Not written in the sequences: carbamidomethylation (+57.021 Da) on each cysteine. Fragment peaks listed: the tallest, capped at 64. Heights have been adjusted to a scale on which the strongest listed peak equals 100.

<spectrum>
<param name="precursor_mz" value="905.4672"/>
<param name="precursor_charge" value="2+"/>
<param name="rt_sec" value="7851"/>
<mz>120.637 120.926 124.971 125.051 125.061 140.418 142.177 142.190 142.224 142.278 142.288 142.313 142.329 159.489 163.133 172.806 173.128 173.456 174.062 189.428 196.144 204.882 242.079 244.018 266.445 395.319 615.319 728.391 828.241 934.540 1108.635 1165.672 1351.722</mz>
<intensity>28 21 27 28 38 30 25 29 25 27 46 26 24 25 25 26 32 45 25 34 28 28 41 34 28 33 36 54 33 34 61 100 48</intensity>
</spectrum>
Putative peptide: SLEEGEGPIAVIMTPTR[Label:13C(6)15N(4)]
How sure: 0.85
Precursor error: -1.1 ppm | Intensity explained: 29% | Backbone bonds with an ion: 5 of 16 | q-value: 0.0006 | Source protein: Probable ATP-dependent RNA helicase DDX46 (DDX46, Q7L014) | Taxon: Homo sapiens | Measured neutral mass: 1808.920 Da | Stretches of unproven order: S1-E4, G5-E6, P8-V11, M13-R17
What each peak is: 173.128 (a2), 615.319 (y5), 728.391 (y6), 1108.635 (y10), 1165.672 (y11), 1351.722 (y13)

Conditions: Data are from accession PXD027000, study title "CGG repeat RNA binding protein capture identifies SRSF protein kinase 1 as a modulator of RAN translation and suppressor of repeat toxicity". The sample is from Homo sapiens. The study captures proteins bound to CGG repeat RNA inside cells to find regulators of repeat-associated non-AUG (RAN) translation in FXTAS. HEK293T cells were SILAC-labelled, with light cells expressing a PP7-tagged AUG-nLuc control RNA, medium cells a CGG100 repeat RNA and heavy cells a GGGGCC70 repeat RNA. Tagged RNAs were pulled down via FLAG-tagged PP7 coat protein under basal conditions or after thapsigargin-induced stress, in two independent experiments. Triplex SILAC HEK293T, PP7-tagged RNA baits captured with PCP-3xFLAG on M2 FLAG beads; on-bead DTT reduction and trypsin digestion; 50 cm PepMap C18 nano-LC, 180 min gradient; Orbitrap Fusion. Sample conditions: strain: HEK293T; material: cells; extract: FLAG pull-down of PP7-tagged RNA. Enzyme: trypsin. Fragmentation was carried out by HCD, with Orbitrap Fusion as the instrument.